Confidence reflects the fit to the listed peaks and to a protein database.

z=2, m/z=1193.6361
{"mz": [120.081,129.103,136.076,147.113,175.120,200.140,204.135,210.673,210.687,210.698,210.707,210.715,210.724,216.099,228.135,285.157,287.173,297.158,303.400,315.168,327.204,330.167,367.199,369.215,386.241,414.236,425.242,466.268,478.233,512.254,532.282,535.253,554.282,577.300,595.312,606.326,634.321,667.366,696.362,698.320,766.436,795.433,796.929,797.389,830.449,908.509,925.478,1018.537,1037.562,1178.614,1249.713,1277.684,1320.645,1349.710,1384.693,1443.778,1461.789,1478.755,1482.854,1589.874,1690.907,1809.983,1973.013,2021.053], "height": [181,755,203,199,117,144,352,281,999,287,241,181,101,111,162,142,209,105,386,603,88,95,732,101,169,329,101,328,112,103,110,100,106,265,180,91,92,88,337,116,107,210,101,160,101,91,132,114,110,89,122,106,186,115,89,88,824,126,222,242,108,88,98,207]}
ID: VSGAVYGYKPDLVELVTEVYGK
P(correct): 99%
Chemical formula: C111H172N24O34
Precursor error: +4.6 ppm
Backbone bonds with an ion: 16 of 21
Neutral mass: 2385.258 Da
Residues the ladder does not order: V1-A4, P10-D11, L12-V13
Identified fragments: 129.103: y1-H2O | 136.076: Imm-Y | 147.113: y1 | 204.135: y2 | 216.099: internal SGA | 228.135: internal GAV | 287.173: a4 | 297.158: b4-H2O | 315.168: b4 | 330.167: internal VTE | 367.199: y3 | 386.241: a5 | 414.236: b5 | 425.242: internal PDLV | 466.268: y4 | 512.254: internal YGYK | 554.282: internal PDLVE | 577.300: b6 | 595.312: y5 | 606.326: a7 | 634.321: b7 | 667.366: internal PDLVEL | 696.362: y6 | 795.433: y7 | 797.389: b8 | 908.509: y8 | 925.478: b9 | 1037.562: y9 | 1249.713: y11 | 1349.710: b13 | 1443.778: y13-H2O | 1461.789: y13 | 1478.755: b14 | 1589.874: y14 | 1690.907: b16 | 1809.983: y16 | 1973.013: y17

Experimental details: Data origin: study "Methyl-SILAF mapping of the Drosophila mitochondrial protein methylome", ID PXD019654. This sample is of Drosophila melanogaster origin. Larvae grown on holidic food with light or isotope-labelled serine; total larval proteins reduced, alkylated, trypsin-digested, desalted on C18; LC-MS/MS on Q Exactive HF. The digesting enzyme was trypsin. Ion dissociation was performed by HCD.